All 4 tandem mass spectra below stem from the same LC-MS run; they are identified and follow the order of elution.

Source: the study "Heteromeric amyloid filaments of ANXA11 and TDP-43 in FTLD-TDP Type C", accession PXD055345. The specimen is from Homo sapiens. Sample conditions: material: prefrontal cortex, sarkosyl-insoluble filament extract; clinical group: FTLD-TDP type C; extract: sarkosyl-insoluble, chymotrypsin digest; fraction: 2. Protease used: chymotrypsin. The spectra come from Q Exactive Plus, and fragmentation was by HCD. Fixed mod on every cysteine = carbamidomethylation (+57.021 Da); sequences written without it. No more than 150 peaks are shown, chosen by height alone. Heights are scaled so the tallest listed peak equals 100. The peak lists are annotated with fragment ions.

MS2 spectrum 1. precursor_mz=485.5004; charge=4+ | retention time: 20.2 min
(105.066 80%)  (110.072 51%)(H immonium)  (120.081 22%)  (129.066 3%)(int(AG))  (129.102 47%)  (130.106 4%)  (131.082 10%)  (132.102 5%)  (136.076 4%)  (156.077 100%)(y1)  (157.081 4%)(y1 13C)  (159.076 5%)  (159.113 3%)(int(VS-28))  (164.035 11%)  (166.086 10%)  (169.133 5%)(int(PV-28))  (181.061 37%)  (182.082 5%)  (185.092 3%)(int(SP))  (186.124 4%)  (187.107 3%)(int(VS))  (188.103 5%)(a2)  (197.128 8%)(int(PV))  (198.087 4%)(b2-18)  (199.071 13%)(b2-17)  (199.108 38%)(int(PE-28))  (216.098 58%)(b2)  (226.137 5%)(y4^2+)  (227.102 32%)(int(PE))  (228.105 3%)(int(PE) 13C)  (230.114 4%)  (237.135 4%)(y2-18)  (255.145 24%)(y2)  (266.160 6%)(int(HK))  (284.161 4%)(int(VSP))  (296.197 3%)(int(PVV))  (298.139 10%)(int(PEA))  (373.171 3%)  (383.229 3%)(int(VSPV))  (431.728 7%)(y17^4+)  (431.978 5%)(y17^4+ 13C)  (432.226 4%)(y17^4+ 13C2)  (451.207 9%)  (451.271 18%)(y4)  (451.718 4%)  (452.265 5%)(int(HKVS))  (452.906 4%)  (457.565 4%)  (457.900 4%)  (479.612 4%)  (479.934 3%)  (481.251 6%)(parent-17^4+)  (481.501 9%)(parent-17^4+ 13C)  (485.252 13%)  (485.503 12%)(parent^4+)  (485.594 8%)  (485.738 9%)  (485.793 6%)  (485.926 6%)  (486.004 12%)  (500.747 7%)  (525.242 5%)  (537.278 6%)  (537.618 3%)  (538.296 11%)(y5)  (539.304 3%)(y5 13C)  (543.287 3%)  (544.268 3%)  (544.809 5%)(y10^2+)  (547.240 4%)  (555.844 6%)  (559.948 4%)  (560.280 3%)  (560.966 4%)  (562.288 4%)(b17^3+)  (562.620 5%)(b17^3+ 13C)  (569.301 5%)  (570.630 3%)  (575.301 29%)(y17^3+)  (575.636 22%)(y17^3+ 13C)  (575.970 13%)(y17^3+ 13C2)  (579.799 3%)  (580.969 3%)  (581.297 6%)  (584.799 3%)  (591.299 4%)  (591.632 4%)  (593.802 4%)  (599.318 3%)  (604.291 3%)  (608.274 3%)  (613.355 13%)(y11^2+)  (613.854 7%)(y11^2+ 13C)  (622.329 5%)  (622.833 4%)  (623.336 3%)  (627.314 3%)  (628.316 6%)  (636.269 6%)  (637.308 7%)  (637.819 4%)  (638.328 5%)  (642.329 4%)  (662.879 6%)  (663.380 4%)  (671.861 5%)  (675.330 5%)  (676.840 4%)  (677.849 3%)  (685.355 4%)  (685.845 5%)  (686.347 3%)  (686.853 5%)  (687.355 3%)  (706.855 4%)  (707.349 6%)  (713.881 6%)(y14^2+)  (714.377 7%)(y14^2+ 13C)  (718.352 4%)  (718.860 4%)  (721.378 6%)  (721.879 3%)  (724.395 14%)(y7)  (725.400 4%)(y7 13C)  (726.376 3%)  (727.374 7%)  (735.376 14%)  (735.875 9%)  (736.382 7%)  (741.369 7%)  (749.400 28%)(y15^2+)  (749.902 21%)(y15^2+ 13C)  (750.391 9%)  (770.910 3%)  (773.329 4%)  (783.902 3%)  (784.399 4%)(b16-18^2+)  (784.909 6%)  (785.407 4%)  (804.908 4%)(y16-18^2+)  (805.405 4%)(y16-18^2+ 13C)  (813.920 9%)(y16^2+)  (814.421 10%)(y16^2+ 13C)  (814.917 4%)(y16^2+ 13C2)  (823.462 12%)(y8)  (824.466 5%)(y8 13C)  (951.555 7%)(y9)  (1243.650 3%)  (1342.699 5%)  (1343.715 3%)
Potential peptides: {"SQPEAGGSHHKVSVSPVVH": 0.99}
Precursor mass error: +0.9 ppm
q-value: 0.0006
Protein's organism: Homo sapiens
Observed mass: 1937.972 Da

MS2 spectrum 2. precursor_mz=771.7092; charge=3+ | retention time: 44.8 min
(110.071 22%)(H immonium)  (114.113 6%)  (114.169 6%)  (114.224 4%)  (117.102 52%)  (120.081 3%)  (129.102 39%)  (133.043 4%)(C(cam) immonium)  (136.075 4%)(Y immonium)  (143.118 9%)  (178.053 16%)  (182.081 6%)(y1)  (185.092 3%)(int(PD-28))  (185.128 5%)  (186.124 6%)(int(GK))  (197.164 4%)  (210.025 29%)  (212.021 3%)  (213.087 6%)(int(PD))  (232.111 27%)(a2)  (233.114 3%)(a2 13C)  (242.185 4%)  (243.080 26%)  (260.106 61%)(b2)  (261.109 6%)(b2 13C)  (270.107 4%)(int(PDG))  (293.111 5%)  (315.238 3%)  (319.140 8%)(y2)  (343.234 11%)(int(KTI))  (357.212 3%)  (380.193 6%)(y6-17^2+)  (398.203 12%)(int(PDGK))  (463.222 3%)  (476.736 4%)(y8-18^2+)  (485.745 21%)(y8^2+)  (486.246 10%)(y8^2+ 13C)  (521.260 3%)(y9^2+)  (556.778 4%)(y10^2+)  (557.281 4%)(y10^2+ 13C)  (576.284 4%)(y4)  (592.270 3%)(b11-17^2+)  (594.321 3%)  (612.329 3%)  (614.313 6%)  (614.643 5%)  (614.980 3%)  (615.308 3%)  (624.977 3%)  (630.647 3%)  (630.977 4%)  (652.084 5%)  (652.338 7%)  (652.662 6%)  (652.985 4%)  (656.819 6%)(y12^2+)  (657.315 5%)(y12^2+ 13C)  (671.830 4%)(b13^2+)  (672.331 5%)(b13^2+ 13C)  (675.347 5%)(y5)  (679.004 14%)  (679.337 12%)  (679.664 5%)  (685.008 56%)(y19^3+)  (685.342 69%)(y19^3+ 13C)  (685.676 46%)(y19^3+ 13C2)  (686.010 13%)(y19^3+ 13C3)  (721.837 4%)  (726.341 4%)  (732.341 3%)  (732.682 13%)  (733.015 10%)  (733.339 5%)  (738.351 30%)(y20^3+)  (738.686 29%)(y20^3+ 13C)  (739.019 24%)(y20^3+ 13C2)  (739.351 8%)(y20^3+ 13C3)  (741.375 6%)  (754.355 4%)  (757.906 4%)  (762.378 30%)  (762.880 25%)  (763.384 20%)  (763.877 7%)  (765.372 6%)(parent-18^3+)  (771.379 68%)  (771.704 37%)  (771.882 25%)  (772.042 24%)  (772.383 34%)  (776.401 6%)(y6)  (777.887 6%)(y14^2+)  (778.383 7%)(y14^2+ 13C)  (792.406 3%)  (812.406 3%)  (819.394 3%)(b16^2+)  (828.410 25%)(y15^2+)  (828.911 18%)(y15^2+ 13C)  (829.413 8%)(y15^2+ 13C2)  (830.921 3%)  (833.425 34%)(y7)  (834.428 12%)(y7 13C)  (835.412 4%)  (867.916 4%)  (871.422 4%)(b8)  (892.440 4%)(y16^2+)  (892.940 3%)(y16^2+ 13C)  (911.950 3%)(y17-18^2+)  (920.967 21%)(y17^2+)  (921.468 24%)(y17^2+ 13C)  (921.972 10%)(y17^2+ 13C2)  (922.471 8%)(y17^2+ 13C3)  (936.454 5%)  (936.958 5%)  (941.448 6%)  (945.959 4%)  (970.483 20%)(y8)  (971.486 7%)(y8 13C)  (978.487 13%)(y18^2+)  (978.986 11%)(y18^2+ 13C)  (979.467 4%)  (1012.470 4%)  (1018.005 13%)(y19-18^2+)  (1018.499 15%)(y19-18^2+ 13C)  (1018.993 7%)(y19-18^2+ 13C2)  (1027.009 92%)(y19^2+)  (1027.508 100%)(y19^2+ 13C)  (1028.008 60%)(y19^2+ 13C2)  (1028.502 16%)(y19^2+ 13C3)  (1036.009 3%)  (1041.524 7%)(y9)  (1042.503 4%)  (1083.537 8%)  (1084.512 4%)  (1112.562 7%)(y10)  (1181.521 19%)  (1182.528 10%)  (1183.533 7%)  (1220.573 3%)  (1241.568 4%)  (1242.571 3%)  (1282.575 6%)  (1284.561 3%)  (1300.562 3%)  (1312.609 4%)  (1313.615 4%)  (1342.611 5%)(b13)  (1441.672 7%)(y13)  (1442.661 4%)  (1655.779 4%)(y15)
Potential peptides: {"VCPDGKTIEAEAAHGTVTRHY with an M+1 precursor": 0.99}
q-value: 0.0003
Protein's organism: Homo sapiens
Observed mass: 2312.106 Da (M+1 peak)

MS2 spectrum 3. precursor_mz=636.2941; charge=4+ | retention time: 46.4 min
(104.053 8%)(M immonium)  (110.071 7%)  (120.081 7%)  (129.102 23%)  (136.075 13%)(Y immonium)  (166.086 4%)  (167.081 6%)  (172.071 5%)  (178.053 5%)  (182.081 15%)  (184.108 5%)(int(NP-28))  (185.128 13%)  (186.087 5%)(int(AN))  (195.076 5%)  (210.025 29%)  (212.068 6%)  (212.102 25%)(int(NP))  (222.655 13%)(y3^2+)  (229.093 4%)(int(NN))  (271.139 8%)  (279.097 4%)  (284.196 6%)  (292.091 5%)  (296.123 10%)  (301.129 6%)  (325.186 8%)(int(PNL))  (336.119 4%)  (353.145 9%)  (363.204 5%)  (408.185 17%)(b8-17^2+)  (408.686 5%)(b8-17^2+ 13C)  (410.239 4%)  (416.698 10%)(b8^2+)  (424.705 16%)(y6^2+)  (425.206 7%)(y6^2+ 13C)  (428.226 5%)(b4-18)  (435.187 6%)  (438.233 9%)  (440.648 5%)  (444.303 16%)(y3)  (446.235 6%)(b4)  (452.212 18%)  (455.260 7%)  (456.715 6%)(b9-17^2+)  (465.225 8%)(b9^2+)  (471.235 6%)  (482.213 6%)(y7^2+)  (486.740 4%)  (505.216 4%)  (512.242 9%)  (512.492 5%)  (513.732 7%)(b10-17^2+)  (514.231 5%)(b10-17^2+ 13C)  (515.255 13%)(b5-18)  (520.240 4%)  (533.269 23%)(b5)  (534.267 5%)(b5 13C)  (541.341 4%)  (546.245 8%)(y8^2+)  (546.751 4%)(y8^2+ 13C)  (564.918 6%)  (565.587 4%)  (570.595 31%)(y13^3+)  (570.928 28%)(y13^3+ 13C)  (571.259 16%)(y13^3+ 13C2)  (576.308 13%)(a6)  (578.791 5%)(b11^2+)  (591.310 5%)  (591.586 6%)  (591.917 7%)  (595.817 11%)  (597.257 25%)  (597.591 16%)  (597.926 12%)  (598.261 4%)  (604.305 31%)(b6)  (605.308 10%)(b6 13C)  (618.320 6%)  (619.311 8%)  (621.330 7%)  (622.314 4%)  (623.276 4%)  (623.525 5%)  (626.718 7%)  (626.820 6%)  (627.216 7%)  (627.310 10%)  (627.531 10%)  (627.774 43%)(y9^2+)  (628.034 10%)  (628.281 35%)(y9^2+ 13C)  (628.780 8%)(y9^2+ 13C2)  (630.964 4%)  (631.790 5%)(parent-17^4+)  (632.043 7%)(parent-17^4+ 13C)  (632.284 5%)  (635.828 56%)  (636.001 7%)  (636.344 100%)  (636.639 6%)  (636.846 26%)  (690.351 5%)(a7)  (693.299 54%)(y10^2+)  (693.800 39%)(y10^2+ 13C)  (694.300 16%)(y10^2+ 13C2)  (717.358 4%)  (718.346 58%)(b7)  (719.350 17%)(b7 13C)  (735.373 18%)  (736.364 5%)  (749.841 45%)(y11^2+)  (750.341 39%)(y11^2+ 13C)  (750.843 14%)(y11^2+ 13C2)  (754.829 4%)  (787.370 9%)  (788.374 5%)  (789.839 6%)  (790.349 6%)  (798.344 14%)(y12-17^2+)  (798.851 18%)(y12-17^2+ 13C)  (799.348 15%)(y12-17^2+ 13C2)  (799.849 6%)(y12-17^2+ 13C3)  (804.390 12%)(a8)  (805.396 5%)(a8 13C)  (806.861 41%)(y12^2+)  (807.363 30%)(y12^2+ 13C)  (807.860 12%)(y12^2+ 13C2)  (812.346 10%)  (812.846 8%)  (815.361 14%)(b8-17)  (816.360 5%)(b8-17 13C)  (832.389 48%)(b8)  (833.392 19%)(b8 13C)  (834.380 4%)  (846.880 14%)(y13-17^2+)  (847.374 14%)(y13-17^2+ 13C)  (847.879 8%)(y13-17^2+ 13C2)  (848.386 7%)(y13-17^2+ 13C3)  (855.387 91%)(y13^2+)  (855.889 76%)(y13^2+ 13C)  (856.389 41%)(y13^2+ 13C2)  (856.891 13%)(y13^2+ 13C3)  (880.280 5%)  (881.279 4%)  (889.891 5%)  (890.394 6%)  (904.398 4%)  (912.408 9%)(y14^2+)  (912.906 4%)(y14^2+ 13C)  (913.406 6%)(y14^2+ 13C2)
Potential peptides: {"RTTSSANNPNLMYQDECDRRL with an M+1 precursor": 0.99}
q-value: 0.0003
Protein's organism: Homo sapiens
Observed mass: 2541.147 Da (M+1 peak)

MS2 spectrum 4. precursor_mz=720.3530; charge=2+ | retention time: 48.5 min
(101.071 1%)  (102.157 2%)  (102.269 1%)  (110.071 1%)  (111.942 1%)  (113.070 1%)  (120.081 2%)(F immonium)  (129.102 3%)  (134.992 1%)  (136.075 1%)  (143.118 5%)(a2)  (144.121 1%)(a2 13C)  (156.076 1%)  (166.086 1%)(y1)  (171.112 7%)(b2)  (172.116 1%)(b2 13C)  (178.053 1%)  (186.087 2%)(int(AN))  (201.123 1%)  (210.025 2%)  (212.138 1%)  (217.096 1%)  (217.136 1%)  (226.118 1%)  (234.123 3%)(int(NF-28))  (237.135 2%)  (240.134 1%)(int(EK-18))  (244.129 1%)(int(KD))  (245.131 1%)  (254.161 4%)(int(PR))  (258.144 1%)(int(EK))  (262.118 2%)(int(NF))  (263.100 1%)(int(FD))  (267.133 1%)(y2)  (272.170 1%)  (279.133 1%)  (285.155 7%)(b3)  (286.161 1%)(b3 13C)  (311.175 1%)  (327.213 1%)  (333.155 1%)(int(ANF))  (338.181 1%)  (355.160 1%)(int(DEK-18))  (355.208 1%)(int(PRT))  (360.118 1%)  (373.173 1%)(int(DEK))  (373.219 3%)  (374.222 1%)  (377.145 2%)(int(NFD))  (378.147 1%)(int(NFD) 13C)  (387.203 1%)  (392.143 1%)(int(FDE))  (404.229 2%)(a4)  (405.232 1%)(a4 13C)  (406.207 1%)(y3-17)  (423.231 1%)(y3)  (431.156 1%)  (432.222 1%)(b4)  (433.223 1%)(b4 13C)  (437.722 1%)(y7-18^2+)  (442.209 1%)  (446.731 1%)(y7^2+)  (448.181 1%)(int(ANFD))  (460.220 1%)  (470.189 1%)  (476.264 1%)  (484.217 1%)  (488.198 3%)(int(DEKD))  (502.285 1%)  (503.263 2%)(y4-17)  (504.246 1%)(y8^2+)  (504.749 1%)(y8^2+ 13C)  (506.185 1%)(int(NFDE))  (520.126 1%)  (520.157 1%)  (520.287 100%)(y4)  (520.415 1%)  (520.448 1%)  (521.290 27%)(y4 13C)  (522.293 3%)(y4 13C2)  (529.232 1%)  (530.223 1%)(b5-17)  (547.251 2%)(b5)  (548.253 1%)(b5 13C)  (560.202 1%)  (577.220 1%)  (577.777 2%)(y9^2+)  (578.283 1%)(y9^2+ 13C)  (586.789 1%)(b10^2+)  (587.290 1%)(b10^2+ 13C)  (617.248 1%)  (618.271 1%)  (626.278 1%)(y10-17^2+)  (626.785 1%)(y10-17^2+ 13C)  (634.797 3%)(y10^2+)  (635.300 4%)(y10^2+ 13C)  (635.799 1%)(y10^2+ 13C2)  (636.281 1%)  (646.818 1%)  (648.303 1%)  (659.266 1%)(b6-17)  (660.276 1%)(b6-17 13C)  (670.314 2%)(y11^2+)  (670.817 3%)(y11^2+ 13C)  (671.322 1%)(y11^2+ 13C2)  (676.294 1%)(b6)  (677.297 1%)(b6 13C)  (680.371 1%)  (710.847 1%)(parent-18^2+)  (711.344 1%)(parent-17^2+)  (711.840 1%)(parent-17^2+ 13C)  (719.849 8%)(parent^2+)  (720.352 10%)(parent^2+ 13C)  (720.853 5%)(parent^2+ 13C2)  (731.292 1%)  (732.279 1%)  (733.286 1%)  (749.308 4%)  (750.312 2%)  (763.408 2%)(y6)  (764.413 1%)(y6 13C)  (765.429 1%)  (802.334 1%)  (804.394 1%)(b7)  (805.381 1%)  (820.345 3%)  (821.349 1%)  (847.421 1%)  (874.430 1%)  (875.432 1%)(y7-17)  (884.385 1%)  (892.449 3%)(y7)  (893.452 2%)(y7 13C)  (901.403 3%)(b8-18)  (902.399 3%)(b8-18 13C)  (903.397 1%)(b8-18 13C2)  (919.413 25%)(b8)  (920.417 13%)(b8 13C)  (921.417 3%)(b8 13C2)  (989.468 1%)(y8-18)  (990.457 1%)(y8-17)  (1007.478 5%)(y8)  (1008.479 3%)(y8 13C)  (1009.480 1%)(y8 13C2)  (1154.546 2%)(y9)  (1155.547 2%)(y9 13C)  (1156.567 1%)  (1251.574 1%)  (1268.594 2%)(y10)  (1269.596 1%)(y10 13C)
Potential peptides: {"VANFDEKDPRTF with an M+1 precursor": 0.99}
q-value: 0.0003
Protein's organism: Homo sapiens
Observed mass: 1438.691 Da (M+1 peak)